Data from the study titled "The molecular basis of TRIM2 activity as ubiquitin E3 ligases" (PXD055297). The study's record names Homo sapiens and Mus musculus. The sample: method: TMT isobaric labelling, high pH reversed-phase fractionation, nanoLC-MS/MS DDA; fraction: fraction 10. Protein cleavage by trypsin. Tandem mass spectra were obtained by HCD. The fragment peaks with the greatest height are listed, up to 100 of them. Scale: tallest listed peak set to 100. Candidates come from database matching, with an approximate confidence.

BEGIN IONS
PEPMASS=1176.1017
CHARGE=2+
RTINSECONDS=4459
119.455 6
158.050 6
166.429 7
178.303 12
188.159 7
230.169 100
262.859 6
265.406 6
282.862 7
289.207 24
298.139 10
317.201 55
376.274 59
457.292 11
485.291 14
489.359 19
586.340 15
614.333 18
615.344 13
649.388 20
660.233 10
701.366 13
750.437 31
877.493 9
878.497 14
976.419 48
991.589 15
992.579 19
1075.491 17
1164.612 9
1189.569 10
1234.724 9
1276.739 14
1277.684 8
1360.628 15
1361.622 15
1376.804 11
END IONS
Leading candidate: (tmt)-SPAESC(cam)DVLGDIQTC(cam)IK(tmt) (very strong, 99%)
Monoisotopic mass: 2350.1914 Da
Matched intensity: 76%
Organism: Mus musculus
Observed mass: 2350.189 Da
Annotated peaks:
  230.169 whole tag
  289.207 a1
  298.139 int PAE
  317.201 b1
  376.274 y1
  457.292 a3
  485.291 b3
  489.359 y2
  586.340 a4
  614.333 b4
  649.388 y3
  660.233 int PAESC(cam)D
  701.366 b5
  750.437 y4
  878.497 y5
  976.419 b7
  991.589 y6
  1075.491 b8
  1360.628 b11
  1361.622 b11 13C